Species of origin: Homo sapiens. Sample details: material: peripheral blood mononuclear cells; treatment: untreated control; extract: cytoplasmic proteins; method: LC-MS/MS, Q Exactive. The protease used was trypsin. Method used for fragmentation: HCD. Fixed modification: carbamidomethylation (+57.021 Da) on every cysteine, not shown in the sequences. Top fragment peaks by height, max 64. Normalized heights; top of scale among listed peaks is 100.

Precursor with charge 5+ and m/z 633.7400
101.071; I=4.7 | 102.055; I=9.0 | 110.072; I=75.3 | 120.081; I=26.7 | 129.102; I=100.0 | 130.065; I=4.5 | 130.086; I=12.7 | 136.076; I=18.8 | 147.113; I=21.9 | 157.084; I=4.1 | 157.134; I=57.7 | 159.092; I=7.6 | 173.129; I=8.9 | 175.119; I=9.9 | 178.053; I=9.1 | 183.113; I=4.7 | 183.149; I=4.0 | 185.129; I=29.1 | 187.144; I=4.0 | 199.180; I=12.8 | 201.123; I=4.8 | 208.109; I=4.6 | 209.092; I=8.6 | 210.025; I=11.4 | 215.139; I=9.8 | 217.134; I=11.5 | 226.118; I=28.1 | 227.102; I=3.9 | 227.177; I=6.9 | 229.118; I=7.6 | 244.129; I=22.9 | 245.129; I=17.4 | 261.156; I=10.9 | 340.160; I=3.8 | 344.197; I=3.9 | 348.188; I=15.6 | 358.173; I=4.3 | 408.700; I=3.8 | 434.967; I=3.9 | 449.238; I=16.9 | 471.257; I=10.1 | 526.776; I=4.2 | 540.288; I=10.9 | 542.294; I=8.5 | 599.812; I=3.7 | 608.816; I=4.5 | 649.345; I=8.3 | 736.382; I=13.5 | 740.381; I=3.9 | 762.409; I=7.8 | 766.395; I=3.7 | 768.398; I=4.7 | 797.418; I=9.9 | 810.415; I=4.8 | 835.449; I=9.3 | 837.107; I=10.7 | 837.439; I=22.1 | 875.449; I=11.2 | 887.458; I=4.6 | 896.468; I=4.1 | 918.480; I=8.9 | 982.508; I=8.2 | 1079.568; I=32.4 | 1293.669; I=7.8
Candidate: IALDKN[Deamidated]PETRPSAAQLLEHPFVSSITSNK
Est. probability: 0.45
Could also be: IALDKNPETRPSAAQ[Deamidated]LLEHPFVSSITSNK [0.40]; IALDKNPETRPSAAQLLEHPFVSSITSNK selected as M+1 [0.10]
Protein match: Serine/threonine-protein kinase 10 (STK10, O94804) | Organism: Homo sapiens
Fragment annotation, taking the likeliest candidate:
* 147.113 = y1
* 261.156 = y2
* 348.188 = y3
* 449.238 = y4
* 649.345 = y6
* 736.382 = y7
* 835.449 = y8
* 982.508 = y9
* 1079.568 = y10
* 540.288 = y10 2+
* 608.816 = y11 2+
* 837.107 = y23 3+
* 875.449 = y24 3+
* 185.129 = b2
* 797.418 = b15 2+
* 129.102 = y1-H2O
* 130.086 = y1-NH3
* 244.129 = y2-NH3
* 599.812 = y11-H2O 2+
* 1293.669 = b24-NH3 2+
* 157.134 = a2
* 173.129 = SI-CO internal
* 183.113 = SI-H2O internal
* 187.144 = IT-CO internal
* 199.180 = LL-CO internal
* 201.123 = SI internal
* 209.092 = PE-H2O internal
* 215.139 = IT internal
* 217.134 = PF-CO internal
* 227.102 = PE internal
* 227.177 = LL internal
* 229.118 = LD internal
* 245.129 = PF internal
* 344.197 = PFV internal
* 358.173 = SAAQ internal
* 101.071 = imm. Q
* 102.055 = imm. E
* 110.072 = imm. H
* 120.081 = imm. F
* 837.439 = y23 3+ isotope